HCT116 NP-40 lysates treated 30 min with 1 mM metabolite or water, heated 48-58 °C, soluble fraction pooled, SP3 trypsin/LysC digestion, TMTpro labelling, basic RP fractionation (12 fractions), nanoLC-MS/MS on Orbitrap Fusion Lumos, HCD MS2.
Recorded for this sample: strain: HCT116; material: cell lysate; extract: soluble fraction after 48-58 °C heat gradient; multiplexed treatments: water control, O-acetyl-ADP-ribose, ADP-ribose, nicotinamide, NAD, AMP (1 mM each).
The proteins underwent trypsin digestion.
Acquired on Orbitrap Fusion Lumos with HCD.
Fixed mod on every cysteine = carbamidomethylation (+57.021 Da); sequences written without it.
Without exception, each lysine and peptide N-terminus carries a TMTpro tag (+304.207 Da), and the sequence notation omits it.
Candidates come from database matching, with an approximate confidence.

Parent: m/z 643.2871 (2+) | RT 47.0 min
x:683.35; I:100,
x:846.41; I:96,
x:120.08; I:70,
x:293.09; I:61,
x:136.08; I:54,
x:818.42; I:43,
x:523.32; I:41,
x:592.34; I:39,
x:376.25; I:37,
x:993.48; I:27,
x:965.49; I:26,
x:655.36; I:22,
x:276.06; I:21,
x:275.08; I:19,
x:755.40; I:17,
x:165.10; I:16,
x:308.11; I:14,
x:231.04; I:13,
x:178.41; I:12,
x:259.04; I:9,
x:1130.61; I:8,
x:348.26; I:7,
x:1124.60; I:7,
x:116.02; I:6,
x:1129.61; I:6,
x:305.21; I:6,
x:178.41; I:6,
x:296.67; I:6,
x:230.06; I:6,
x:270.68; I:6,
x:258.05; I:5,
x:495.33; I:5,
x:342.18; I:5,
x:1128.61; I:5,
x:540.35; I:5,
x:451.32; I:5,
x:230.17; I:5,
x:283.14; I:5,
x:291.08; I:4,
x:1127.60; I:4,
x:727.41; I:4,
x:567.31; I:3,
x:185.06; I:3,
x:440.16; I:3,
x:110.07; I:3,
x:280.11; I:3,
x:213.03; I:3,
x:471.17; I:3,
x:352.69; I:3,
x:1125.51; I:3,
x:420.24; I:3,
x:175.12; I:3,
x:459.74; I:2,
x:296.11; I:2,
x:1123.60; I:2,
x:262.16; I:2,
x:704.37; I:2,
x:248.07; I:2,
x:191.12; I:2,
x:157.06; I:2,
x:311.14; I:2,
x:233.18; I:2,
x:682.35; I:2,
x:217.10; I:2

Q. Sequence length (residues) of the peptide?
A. Its length is 7 residues.

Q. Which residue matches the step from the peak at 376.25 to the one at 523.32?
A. Spacing 147.07 -> phenylalanine (F), residue mass 147.07.

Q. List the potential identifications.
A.
- AFCYFCN (90%)

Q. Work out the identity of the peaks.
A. {"120.08": "imm F", "136.08": "imm Y", "275.08": "y2-H2O", "276.06": "y2-NH3", "280.11": "internal FC-CO", "283.14": "internal YF-CO", "293.09": "y2", "305.21": "whole tag", "308.11": "internal FC", "311.14": "internal YF", "348.26": "a1", "376.25": "b1", "440.16": "y3", "471.17": "internal FCY", "495.33": "a2", "523.32": "b2", "655.36": "a3", "683.35": "b3", "818.42": "a4", "846.41": "b4", "965.49": "a5", "993.48": "b5"}